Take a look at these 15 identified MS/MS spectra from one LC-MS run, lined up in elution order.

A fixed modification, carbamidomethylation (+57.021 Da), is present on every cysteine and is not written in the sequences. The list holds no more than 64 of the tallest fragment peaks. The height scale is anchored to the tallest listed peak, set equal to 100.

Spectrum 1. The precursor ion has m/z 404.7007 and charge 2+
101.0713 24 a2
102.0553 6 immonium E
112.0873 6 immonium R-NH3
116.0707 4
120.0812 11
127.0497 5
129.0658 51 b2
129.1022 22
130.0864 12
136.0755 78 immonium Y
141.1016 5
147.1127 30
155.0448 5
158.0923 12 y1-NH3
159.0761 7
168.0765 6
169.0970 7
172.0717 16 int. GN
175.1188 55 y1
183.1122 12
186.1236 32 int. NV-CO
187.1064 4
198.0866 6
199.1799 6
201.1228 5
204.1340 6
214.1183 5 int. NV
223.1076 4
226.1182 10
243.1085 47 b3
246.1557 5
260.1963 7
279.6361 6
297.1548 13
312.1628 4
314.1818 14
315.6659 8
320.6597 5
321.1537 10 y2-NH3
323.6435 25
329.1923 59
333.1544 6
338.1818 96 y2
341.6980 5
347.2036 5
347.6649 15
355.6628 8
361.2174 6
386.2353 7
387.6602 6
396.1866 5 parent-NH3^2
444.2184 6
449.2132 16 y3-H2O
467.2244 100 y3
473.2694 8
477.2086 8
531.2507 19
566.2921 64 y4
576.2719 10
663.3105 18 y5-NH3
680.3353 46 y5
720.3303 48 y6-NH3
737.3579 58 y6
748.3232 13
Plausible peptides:
1) AGNVEYR (confident)
Theoretical neutral mass: 807.3875 Da
Error: -0.8 ppm
Precursor neutral mass: 807.387 Da

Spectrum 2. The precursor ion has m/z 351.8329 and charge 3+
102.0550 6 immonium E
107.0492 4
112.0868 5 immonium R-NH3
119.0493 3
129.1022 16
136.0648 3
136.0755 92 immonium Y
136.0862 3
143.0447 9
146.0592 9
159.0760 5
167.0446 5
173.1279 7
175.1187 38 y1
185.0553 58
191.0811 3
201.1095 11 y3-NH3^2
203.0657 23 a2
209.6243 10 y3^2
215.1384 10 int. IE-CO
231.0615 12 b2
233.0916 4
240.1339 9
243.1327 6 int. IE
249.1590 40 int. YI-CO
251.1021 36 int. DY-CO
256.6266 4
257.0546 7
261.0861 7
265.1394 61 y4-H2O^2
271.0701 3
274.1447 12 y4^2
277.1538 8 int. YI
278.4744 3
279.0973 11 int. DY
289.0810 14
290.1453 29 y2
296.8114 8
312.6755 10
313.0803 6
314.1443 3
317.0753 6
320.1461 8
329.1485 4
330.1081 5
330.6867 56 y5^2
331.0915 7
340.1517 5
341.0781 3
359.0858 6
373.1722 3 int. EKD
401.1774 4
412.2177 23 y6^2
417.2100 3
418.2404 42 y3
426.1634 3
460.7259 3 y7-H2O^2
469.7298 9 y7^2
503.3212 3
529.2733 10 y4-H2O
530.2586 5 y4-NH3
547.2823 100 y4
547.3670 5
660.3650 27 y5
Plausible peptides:
1) DDYIEKDR (confident)
Theoretical neutral mass: 1052.4775 Da
Error: -0.6 ppm
Precursor neutral mass: 1052.477 Da

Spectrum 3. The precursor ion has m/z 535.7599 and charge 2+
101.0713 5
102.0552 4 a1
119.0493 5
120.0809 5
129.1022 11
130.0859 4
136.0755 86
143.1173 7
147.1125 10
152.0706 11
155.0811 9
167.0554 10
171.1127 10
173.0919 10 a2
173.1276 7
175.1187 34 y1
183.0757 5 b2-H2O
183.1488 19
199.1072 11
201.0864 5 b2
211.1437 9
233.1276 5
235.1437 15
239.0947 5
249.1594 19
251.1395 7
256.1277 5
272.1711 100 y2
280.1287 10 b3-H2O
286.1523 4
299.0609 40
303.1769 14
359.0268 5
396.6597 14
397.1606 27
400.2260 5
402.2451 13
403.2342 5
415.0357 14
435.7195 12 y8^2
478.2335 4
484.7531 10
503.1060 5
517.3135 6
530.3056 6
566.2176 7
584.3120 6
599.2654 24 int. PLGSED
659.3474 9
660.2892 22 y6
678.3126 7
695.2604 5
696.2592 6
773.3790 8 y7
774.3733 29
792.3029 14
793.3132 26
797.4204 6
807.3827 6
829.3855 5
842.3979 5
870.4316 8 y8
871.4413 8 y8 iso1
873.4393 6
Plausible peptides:
1) EAPLGSEDPR (confident)
Theoretical neutral mass: 1069.5040 Da
Error: +1.2 ppm
Precursor neutral mass: 1069.505 Da

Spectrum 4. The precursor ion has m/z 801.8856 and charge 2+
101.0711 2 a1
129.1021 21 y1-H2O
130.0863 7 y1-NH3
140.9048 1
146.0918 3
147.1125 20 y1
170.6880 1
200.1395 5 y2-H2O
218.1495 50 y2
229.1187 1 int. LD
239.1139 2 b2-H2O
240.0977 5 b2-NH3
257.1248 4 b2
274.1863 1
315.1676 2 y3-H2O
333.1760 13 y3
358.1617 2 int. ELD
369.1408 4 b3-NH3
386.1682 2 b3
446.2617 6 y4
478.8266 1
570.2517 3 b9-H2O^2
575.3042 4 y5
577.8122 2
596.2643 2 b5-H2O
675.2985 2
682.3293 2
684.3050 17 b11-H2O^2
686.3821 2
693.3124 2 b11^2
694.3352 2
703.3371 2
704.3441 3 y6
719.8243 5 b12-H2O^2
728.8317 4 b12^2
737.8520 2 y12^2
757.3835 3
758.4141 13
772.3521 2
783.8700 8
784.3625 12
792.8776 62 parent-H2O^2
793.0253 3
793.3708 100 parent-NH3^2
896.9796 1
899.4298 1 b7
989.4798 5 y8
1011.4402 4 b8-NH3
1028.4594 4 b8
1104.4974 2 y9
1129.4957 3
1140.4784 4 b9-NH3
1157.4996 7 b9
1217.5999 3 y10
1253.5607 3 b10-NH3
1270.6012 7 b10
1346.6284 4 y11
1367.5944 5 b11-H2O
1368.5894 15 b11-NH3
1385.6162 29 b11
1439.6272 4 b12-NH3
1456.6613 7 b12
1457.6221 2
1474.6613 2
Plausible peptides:
1) QQELDREEELDAK (confident)
Theoretical neutral mass: 1601.7533 Da
Error: +2.1 ppm
Precursor neutral mass: 1601.757 Da

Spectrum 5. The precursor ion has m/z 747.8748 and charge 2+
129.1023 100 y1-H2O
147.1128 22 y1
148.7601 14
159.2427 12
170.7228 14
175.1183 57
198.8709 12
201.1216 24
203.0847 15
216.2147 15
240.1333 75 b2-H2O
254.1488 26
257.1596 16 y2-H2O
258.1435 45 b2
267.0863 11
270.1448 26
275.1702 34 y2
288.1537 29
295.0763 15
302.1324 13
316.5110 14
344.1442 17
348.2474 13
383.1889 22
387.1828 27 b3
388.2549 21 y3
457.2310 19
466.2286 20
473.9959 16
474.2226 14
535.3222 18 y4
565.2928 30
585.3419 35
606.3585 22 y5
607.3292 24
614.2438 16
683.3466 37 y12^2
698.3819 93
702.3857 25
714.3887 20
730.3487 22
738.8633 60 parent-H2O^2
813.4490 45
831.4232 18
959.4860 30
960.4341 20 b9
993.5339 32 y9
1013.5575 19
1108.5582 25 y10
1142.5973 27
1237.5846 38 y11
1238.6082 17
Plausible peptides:
1) EKEDGTTQAFLQK (confident)
Theoretical neutral mass: 1493.7362 Da
Error: -0.8 ppm
Precursor neutral mass: 1493.735 Da

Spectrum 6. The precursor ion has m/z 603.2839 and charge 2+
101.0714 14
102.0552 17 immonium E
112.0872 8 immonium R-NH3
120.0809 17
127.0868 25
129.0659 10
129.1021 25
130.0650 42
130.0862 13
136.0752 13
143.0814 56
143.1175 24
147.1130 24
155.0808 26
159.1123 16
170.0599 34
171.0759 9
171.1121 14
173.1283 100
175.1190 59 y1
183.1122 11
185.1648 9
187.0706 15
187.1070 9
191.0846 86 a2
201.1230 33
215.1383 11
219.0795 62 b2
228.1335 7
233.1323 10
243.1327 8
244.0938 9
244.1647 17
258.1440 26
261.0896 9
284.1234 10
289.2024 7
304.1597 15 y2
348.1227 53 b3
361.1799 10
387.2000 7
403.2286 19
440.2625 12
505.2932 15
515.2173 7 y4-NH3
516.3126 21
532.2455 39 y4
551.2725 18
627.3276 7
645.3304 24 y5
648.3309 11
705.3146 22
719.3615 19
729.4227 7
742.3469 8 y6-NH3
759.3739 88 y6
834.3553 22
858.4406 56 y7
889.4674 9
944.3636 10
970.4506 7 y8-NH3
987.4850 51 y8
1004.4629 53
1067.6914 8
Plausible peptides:
1) SMEVNINNER (confident)
Theoretical neutral mass: 1204.5506 Da
Error: +2.2 ppm
Precursor neutral mass: 1204.553 Da

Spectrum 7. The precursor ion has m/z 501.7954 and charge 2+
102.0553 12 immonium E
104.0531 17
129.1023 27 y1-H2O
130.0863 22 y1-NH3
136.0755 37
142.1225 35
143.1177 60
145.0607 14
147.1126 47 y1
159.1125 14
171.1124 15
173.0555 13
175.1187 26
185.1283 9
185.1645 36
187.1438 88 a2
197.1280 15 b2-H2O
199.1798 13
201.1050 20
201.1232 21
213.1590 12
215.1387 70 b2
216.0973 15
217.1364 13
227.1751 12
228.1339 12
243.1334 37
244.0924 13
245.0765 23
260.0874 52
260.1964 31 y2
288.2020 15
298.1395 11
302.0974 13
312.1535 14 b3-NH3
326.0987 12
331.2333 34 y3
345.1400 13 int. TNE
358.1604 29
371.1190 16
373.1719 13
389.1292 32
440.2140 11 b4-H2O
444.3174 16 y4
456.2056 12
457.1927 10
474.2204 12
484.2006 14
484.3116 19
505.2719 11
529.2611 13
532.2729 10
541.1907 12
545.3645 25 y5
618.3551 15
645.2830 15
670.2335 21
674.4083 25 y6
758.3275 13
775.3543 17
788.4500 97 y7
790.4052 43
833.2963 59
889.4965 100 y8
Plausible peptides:
1) ITNETIALK (confident)
Theoretical neutral mass: 1001.5757 Da
Error: +0.5 ppm
Precursor neutral mass: 1001.576 Da

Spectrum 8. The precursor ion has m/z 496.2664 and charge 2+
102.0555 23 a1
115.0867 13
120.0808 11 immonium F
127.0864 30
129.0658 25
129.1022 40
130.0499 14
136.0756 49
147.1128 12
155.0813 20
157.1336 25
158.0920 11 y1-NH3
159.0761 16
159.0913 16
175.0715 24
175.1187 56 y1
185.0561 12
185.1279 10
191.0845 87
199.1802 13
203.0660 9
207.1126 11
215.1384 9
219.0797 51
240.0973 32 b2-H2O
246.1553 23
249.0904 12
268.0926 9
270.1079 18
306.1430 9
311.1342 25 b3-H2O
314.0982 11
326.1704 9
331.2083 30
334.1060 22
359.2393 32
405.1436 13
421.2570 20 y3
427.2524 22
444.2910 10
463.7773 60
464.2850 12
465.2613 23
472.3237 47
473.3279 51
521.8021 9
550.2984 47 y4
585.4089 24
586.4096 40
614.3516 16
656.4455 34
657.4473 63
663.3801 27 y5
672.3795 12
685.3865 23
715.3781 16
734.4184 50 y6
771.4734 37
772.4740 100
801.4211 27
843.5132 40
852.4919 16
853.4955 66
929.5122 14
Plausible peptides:
1) EQAIEFVR (confident)
Theoretical neutral mass: 990.5134 Da
Error: +4.8 ppm
Precursor neutral mass: 990.518 Da
Probably mixed in: M(+15.99)ADALIIAR [z=2] - b2 219.0797, y2 246.1553, b3 334.1060, y3 359.2393, b4 405.1436, y4 472.3237, y5 585.4089, y6 656.4455, y7 771.4734

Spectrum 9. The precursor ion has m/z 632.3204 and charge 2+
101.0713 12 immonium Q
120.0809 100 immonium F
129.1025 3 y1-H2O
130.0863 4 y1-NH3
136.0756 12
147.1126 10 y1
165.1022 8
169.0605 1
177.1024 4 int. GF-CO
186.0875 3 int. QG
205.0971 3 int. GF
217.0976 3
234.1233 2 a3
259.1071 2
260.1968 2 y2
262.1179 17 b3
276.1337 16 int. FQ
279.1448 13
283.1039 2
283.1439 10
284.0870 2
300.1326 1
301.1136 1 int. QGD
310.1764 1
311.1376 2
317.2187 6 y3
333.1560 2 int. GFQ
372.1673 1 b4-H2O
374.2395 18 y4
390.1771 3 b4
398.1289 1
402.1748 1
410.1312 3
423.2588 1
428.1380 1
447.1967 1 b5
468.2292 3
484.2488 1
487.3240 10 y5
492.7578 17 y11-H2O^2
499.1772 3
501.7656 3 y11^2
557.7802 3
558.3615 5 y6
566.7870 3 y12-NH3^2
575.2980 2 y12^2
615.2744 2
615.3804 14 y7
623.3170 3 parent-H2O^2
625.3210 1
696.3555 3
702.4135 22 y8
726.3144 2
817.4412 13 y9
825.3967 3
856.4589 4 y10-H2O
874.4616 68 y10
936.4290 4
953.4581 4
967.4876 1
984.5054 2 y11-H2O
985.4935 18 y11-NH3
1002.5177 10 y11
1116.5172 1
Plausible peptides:
1) GGFQGDSGALGGIK (confident)
Theoretical neutral mass: 1262.6255 Da
Error: +0.6 ppm
Precursor neutral mass: 1262.626 Da

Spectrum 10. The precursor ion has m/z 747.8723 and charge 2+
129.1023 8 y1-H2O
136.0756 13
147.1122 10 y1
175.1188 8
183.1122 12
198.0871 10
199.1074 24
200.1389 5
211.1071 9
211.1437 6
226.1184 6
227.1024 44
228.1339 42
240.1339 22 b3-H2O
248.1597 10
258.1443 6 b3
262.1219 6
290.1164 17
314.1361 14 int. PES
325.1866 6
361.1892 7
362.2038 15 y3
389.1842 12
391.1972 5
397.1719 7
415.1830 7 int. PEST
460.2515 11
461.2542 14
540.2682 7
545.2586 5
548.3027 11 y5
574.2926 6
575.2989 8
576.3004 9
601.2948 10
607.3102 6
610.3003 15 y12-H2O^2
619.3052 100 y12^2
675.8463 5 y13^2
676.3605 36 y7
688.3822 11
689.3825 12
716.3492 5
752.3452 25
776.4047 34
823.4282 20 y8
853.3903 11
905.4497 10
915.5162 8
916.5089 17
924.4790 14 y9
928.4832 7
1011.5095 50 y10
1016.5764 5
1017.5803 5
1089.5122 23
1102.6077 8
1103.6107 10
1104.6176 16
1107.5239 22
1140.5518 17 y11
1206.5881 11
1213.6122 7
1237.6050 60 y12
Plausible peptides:
1) GSIPESTFGASVSQK (confident)
Theoretical neutral mass: 1493.7362 Da
Error: -4.1 ppm
Precursor neutral mass: 1493.730 Da

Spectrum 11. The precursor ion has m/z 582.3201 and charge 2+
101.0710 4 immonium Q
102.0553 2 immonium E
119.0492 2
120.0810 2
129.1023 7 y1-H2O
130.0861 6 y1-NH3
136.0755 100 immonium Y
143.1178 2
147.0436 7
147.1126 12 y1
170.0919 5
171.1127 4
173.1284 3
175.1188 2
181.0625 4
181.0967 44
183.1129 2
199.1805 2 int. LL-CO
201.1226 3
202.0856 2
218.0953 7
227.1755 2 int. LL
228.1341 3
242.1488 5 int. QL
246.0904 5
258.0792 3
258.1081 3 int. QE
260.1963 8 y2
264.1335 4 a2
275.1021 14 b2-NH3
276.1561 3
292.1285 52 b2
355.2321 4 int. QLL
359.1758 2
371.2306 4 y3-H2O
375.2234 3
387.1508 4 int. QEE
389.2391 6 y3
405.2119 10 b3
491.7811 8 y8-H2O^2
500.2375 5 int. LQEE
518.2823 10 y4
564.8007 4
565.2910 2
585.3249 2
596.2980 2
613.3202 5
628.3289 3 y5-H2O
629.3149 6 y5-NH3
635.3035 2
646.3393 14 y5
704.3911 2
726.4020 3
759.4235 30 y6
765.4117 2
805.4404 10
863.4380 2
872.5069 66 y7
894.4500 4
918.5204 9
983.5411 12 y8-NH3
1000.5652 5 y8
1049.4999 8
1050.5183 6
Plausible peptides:
1) YQLLQEELK (confident)
Theoretical neutral mass: 1162.6234 Da
Error: +1.9 ppm
Precursor neutral mass: 1162.626 Da
Probably mixed in: NMLTTDLVTR [z=2] - y1 175.1188, b2 246.0904, b3 359.1758, y6 704.3911, y7 805.4404, y8 918.5204

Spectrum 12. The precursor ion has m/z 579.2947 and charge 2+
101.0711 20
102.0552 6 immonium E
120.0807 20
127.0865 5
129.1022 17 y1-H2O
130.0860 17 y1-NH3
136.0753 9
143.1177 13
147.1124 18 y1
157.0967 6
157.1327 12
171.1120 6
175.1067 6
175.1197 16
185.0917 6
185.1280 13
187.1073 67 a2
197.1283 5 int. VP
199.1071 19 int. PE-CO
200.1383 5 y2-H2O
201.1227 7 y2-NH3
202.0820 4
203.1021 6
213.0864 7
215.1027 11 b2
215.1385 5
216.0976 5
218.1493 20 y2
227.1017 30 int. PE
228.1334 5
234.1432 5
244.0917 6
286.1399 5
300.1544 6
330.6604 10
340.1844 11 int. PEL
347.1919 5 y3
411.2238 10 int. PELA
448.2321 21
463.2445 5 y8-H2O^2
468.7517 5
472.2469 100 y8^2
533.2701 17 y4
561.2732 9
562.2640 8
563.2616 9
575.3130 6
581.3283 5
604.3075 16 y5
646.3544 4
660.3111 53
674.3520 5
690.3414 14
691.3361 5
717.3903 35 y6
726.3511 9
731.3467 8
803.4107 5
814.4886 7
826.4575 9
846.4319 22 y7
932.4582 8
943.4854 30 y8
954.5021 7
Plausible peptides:
1) DVPELAWEAK (confident)
Theoretical neutral mass: 1156.5764 Da
Error: -1.4 ppm
Precursor neutral mass: 1156.575 Da
Probably mixed in: IADFNLSNQAPDMAAR [z=3] - y1 175.1197, b2 185.1280, b3 300.1544, y4 448.2321, y5 563.2616, y6 660.3111, b6 674.3520, y7 731.3467

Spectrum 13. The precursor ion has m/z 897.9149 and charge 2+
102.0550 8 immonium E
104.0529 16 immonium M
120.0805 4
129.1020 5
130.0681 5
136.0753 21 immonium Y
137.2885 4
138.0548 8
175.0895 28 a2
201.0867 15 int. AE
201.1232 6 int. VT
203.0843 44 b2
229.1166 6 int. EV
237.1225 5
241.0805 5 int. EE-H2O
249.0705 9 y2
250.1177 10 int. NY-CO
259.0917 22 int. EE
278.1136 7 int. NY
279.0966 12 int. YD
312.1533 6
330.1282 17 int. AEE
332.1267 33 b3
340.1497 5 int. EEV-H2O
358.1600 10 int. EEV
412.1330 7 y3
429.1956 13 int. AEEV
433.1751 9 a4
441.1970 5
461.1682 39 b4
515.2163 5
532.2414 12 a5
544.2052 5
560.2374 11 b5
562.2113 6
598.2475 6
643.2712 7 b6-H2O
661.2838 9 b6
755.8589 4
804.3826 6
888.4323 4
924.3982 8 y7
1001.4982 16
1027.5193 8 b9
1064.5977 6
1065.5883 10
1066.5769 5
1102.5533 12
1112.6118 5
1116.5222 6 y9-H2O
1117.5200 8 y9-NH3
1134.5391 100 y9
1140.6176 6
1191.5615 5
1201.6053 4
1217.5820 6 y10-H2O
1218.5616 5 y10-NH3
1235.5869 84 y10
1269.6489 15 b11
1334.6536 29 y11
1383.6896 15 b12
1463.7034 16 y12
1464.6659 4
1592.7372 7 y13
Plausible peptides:
1) MAEEVTPLRIENYDD (confident)
Theoretical neutral mass: 1793.8142 Da
Error: +0.6 ppm
Precursor neutral mass: 1793.815 Da

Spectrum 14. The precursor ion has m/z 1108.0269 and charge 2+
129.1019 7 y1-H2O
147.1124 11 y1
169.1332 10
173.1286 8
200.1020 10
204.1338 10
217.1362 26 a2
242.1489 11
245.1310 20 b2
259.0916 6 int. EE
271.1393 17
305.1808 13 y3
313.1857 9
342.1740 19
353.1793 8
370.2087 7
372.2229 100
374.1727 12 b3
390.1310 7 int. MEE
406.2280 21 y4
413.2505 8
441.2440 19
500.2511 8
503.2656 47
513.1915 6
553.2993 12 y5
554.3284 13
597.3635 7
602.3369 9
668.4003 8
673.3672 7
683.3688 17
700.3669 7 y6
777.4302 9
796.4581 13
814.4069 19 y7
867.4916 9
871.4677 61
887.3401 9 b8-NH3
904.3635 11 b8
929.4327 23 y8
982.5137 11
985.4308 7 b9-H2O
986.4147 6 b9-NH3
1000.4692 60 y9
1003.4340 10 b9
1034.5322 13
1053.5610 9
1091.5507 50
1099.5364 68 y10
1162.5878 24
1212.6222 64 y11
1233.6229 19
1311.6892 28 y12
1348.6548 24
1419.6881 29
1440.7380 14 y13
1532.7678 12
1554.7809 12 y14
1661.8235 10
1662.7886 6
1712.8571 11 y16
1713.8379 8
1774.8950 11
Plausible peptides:
1) LMEEGTNEVIVADNFFTGTK (probable)
Theoretical neutral mass: 2214.0515 Da
Error: -5.5 ppm
Precursor neutral mass: 2214.039 Da

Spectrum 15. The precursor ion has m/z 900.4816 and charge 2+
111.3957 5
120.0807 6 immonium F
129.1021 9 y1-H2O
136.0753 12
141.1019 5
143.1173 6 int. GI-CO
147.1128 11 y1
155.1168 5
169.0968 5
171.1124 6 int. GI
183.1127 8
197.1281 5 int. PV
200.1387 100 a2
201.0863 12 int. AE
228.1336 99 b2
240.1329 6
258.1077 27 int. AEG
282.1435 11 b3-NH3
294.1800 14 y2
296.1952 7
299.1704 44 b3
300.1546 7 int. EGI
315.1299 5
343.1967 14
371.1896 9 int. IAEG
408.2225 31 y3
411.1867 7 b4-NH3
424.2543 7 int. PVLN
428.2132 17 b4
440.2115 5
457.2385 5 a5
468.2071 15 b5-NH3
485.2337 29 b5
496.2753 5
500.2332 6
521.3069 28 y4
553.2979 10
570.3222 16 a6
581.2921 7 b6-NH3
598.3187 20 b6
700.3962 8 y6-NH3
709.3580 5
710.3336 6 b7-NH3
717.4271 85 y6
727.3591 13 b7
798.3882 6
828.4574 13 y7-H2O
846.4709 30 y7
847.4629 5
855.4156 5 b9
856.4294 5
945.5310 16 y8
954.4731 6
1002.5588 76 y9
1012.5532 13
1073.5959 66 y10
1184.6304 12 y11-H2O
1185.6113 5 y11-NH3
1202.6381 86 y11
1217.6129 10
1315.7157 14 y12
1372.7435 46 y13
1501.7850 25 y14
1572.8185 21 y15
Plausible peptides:
1) NIAEGIEAGVEPVLNFK (confident)
Theoretical neutral mass: 1798.9465 Da
Error: +1.2 ppm
Precursor neutral mass: 1798.949 Da

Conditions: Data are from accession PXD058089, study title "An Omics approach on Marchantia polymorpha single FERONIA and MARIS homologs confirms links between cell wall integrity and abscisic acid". The sample comes from Marchantia polymorpha. The sample: run type: fraction series; material: thallus with rhizoids; pooled conditions: Tak-1, Tak-2, Mpfer-1, Mpmri-1; extract: strong cation exchange fractionation; fraction: SCX fraction 5. The digestion used trypsin. Instrument used: Q Exactive Plus. Fragmentation used: HCD.